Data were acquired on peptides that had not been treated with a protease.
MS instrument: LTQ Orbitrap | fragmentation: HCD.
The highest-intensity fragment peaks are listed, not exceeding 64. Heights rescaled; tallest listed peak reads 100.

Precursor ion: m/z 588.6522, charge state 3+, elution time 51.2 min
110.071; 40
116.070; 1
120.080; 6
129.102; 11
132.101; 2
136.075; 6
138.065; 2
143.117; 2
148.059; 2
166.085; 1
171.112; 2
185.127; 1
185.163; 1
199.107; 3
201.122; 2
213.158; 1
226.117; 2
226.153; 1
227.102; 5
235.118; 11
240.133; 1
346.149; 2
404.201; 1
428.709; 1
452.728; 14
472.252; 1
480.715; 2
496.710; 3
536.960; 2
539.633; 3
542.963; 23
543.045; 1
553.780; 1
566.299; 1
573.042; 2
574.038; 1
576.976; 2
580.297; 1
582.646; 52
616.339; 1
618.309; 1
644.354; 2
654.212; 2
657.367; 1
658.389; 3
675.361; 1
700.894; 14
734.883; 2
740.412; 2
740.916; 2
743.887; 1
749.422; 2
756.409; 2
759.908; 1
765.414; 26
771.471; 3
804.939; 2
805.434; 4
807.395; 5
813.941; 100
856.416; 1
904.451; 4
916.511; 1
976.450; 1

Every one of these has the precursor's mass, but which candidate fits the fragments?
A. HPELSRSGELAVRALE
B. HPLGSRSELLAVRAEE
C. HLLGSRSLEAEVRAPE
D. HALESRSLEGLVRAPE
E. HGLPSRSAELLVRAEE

A, HPELSRSGELAVRALE. b and y ion matches: 11 for A, 4 for B, 3 for C, 5 for D and 2 for E.

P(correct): 99%
Matched peaks: 110.071 -> Imm-H, 143.117 -> int. AV-28, 148.059 -> y1, 171.112 -> int. AV, 185.127 -> int. LA, 199.107 -> int. PE-28, 201.122 -> int. LS, 227.102 -> int. PE, 235.118 -> b2, 346.149 -> b3-18, 404.201 -> b7^2, 542.963 -> y15^3, 553.780 -> b10^2, 580.297 -> b11-18^2, 582.646 -> p-18^3, 644.354 -> y12^2, 658.389 -> y6, 700.894 -> y13^2, 743.887 -> b14-17^2, 756.409 -> y14-18^2, 765.414 -> y14^2, 771.471 -> y7, 804.939 -> y15-18^2, 805.434 -> y15-17^2, 807.395 -> b7, 813.941 -> y15^2, 976.450 -> b9-17